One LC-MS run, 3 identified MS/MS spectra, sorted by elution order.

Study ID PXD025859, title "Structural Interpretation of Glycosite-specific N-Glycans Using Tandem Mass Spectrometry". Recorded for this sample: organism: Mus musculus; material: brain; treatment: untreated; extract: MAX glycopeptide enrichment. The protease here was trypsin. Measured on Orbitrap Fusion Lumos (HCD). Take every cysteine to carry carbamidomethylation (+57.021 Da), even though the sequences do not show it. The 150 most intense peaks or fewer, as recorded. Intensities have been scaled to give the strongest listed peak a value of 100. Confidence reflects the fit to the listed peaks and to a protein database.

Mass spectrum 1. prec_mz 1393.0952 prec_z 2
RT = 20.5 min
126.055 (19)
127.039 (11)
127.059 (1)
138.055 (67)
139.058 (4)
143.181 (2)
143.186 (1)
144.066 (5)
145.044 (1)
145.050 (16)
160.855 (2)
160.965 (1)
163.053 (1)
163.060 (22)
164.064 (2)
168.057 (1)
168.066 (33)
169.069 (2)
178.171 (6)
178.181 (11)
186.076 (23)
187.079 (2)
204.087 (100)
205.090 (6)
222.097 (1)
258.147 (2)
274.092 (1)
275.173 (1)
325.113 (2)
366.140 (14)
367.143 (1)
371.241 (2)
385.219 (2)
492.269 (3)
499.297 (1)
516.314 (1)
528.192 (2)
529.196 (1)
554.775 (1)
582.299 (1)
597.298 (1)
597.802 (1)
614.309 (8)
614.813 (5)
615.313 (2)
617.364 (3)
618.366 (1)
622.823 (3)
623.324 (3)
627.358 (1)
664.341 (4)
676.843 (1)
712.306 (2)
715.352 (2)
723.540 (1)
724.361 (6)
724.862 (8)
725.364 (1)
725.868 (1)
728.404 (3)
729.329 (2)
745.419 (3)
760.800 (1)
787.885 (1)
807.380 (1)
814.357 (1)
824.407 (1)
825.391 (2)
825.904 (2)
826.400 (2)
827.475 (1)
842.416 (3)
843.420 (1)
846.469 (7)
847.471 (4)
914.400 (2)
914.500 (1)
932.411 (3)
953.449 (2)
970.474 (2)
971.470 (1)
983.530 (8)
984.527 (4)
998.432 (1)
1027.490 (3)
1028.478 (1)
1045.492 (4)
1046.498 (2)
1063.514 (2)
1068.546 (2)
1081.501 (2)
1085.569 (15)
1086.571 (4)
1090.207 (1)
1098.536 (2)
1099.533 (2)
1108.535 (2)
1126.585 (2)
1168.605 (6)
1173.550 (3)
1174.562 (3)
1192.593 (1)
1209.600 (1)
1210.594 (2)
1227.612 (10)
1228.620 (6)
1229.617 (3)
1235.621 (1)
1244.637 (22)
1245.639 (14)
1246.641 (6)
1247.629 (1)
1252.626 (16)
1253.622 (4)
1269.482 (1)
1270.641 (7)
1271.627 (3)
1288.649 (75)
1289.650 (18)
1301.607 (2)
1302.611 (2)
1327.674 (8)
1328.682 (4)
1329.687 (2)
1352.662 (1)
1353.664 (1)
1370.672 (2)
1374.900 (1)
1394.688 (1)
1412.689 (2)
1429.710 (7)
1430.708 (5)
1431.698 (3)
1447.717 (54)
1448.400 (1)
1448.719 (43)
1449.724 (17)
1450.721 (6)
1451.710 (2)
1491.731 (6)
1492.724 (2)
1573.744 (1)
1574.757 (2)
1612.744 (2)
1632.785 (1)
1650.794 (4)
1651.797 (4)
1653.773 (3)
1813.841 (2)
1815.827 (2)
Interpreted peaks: 275.17 -> y2 +QK | 516.31 -> y4 +IQ | 617.36 -> y5 +T | 745.42 -> y6 +Q | 846.47 -> y7 +T | 983.53 -> y8 +H | 492.27 -> y8(2+) | 729.33 -> b6 | 842.42 -> b7 +I | 970.47 -> b8 +Q | 1098.54 -> b9 +Q | 258.15 -> y2-17 | 385.22 -> y3-18 | 728.40 -> y6-17 | 712.31 -> b6-17 | 824.41 -> b7-18 | 825.39 -> b7-17 | 953.45 -> b8-17 | 1081.50 -> b9-17 | 138.06 -> HexNAc fragment oxonium | 144.07 -> HexNAc fragment oxonium | 168.07 -> HexNAc-2H2O oxonium | 186.08 -> HexNAc-H2O oxonium | 204.09 -> HexNAc oxonium | 366.14 -> HexHexNAc oxonium | 528.19 -> Hex2HexNAc oxonium | 622.82 -> Y0(2+) | 724.36 -> Y1(2+) | 825.90 -> Y2(2+) | 1244.64 -> Y0 | 1447.72 -> Y1 | 1650.79 -> Y2 | 139.06 -> HexNAc fragment oxonium iso1 | 169.07 -> HexNAc-2H2O oxonium iso1 | 187.08 -> HexNAc-H2O oxonium iso1 | 205.09 -> HexNAc oxonium iso1 | 367.14 -> HexHexNAc oxonium iso1 | 618.37 -> y5 iso1 | 623.32 -> Y0(2+) iso1 | 724.86 -> Y1(2+) iso1 | 725.36 -> Y1(2+) iso2 | 725.87 -> Y1(2+) iso3 | 826.40 -> Y2(2+) iso1 | 843.42 -> b7 iso1 | 847.47 -> y7 iso1 | 971.47 -> b8 iso1 | 984.53 -> y8 iso1 | 1099.53 -> b9 iso1 | 1245.64 -> Y0 iso1 | 1246.64 -> Y0 iso2 | 1448.72 -> Y1 iso1 | 1449.72 -> Y1 iso2 | 1450.72 -> Y1 iso3 | 1651.80 -> Y2 iso1
Sequence: FN[Glycan:HexNAc2Hex7]HTQTIQQK (90%)
Explained intensity: 55% | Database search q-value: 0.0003

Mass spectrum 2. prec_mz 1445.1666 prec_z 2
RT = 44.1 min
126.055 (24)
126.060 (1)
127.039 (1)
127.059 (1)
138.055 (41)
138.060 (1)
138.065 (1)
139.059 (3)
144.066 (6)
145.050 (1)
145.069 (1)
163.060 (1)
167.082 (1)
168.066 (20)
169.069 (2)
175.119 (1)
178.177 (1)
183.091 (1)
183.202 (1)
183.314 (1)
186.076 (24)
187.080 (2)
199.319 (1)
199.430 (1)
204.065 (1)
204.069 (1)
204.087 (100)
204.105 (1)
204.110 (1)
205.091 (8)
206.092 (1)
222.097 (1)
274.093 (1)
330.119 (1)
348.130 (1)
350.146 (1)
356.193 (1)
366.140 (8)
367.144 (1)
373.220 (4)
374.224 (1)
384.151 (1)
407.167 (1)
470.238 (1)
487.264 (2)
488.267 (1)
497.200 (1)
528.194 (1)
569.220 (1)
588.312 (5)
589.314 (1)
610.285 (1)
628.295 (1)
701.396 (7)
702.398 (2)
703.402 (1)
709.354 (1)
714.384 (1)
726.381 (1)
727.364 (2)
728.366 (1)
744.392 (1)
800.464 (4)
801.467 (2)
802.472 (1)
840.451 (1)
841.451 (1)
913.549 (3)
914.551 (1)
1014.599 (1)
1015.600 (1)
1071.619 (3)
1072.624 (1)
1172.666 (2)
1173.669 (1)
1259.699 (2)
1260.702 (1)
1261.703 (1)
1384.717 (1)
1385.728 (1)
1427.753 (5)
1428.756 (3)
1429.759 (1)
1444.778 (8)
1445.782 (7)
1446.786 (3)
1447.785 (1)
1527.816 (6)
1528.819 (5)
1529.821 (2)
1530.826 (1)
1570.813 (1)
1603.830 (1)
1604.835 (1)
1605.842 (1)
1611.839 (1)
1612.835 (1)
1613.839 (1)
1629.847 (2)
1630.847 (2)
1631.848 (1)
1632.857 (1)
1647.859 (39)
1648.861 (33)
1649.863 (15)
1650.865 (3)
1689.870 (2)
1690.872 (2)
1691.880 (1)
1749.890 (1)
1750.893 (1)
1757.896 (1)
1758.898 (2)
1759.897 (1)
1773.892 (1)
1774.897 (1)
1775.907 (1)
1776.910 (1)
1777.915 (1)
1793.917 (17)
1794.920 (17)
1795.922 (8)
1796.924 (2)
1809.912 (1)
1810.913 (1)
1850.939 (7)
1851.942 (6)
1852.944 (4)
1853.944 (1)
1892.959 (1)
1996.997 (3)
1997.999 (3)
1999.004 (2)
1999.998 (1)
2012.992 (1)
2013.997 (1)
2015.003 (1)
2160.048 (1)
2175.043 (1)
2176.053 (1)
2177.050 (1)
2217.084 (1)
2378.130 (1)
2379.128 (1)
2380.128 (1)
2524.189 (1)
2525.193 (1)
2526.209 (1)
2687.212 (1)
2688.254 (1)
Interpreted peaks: 175.12 -> y1 +R | 373.22 -> y3 +PT | 487.26 -> y4 +N | 588.31 -> y5 +T | 701.40 -> y6 +I | 800.46 -> y7 +V | 913.55 -> y8 +L | 1014.60 -> y9 +T | 1071.62 -> y10 +G | 1172.67 -> y11 +T | 1259.70 -> y12 +S | 628.30 -> b7-17 | 727.36 -> b8-17 | 138.06 -> HexNAc fragment oxonium | 144.07 -> HexNAc fragment oxonium | 168.07 -> HexNAc-2H2O oxonium | 186.08 -> HexNAc-H2O oxonium | 204.09 -> HexNAc oxonium | 366.14 -> HexHexNAc oxonium | 1647.86 -> Y1 | 1793.92 -> Y1+Fuc | 1850.94 -> Y2 | 1997.00 -> Y2+Fuc | 2012.99 -> Y3 | 139.06 -> HexNAc fragment oxonium iso1 | 145.07 -> HexNAc fragment oxonium iso1 | 169.07 -> HexNAc-2H2O oxonium iso1 | 187.08 -> HexNAc-H2O oxonium iso1 | 205.09 -> HexNAc oxonium iso1 | 206.09 -> HexNAc oxonium iso2 | 367.14 -> HexHexNAc oxonium iso1 | 374.22 -> y3 iso1 | 488.27 -> y4 iso1 | 589.31 -> y5 iso1 | 702.40 -> y6 iso1 | 703.40 -> y6 iso2 | 728.37 -> b8-17 iso1 | 801.47 -> y7 iso1 | 802.47 -> y7 iso2 | 914.55 -> y8 iso1 | 1015.60 -> y9 iso1 | 1072.62 -> y10 iso1 | 1173.67 -> y11 iso1 | 1260.70 -> y12 iso1 | 1261.70 -> y12 iso2 | 1648.86 -> Y1 iso1 | 1649.86 -> Y1 iso2 | 1650.87 -> Y1 iso3 | 1794.92 -> Y1+Fuc iso1 | 1795.92 -> Y1+Fuc iso2 | 1796.92 -> Y1+Fuc iso3 | 1851.94 -> Y2 iso1 | 1852.94 -> Y2 iso2 | 1853.94 -> Y2 iso3 | 1998.00 -> Y2+Fuc iso1 | 1999.00 -> Y2+Fuc iso2 | 2000.00 -> Y2+Fuc iso3 | 2014.00 -> Y3 iso1 | 2015.00 -> Y3 iso2
Sequence: AN[Glycan:HexNAc4Hex3Fuc1]STGTLVITNPTR (90%)
Explained intensity: 78% | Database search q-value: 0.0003 | From protein: Contactin-1 (Cntn1, P12960) | Residues: 493-506

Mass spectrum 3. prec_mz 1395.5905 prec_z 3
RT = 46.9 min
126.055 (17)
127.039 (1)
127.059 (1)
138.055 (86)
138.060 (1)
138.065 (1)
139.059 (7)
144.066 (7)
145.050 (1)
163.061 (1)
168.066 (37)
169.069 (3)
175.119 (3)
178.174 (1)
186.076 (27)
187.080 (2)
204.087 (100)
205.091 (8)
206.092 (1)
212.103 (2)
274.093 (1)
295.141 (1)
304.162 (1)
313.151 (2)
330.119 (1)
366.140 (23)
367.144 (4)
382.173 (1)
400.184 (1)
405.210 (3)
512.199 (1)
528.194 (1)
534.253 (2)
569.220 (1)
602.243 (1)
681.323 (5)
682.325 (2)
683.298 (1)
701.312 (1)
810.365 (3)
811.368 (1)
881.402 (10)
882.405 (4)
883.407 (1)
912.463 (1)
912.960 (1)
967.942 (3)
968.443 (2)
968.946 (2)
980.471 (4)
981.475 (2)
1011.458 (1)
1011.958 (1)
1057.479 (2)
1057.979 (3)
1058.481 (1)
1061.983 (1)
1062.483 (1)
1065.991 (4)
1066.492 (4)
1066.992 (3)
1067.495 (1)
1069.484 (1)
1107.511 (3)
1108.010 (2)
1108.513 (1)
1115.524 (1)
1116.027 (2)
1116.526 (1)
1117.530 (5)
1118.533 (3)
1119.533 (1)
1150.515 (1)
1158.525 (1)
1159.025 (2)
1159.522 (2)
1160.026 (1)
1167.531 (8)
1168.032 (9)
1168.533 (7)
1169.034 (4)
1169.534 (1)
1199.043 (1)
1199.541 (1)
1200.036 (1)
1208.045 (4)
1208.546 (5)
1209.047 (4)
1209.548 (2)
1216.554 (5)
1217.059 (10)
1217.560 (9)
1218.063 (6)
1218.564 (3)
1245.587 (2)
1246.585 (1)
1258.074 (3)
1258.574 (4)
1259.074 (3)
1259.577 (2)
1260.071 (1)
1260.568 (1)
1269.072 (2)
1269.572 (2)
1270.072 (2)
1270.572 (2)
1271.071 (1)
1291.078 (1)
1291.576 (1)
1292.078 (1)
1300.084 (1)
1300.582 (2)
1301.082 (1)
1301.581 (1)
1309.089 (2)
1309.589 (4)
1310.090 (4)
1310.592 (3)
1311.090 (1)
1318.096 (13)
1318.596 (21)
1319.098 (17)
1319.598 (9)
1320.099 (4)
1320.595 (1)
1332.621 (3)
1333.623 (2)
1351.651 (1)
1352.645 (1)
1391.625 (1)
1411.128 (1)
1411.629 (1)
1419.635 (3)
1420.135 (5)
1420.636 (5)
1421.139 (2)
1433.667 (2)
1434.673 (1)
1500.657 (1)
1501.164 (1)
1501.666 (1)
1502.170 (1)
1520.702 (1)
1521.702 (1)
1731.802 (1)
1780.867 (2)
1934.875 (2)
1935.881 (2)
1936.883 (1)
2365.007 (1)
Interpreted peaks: 175.12 -> y1 +R | 405.21 -> y3 +TE | 534.25 -> y4 +E | 681.32 -> y5 +F | 810.37 -> y6 +E | 881.40 -> y7 +A | 980.47 -> y8 +V | 1117.53 -> y9 +H | 1245.59 -> y10 +Q | 1332.62 -> y11 +S | 1433.67 -> y12 +T | 1520.70 -> y13 +S | 1065.99 -> y19(2+) | 1115.52 -> y20(2+) +V | 701.31 -> b7 | 1057.48 -> y19-17(2+) | 683.30 -> b7-18 | 138.06 -> HexNAc fragment oxonium | 144.07 -> HexNAc fragment oxonium | 168.07 -> HexNAc-2H2O oxonium | 186.08 -> HexNAc-H2O oxonium | 204.09 -> HexNAc oxonium | 366.14 -> HexHexNAc oxonium | 512.20 -> HexHexNAcFuc oxonium | 528.19 -> Hex2HexNAc oxonium | 1216.55 -> Y0(2+) | 1318.10 -> Y1(2+) | 1419.64 -> Y2(2+) | 212.10 -> internal-PN | 295.14 -> internal-PNT-18 | 313.15 -> internal-PNT | 400.18 -> internal-PNTS | 139.06 -> HexNAc fragment oxonium iso1 | 169.07 -> HexNAc-2H2O oxonium iso1 | 187.08 -> HexNAc-H2O oxonium iso1 | 205.09 -> HexNAc oxonium iso1 | 206.09 -> HexNAc oxonium iso2 | 367.14 -> HexHexNAc oxonium iso1 | 682.33 -> y5 iso1 | 811.37 -> y6 iso1 | 882.41 -> y7 iso1 | 883.41 -> y7 iso2 | 981.48 -> y8 iso1 | 1057.98 -> y19-17(2+) iso1 | 1058.48 -> y19-17(2+) iso2 | 1066.49 -> y19(2+) iso1 | 1066.99 -> y19(2+) iso2 | 1067.50 -> y19(2+) iso3 | 1116.03 -> y20(2+) iso1 | 1116.53 -> y20(2+) iso2 | 1118.53 -> y9 iso1 | 1119.53 -> y9 iso2 | 1217.06 -> Y0(2+) iso1 | 1217.56 -> Y0(2+) iso2 | 1218.06 -> Y0(2+) iso3 | 1246.59 -> y10 iso1 | 1318.60 -> Y1(2+) iso1 | 1319.10 -> Y1(2+) iso2 | 1319.60 -> Y1(2+) iso3 | 1333.62 -> y11 iso1 | 1420.14 -> Y2(2+) iso1 | 1420.64 -> Y2(2+) iso2 | 1421.14 -> Y2(2+) iso3 | 1434.67 -> y12 iso1 | 1521.70 -> y13 iso1
Sequence: SDVPNTSPNSTSQHVAEFETER with an N-glycan of about 1753 Da, composition not settled (90%)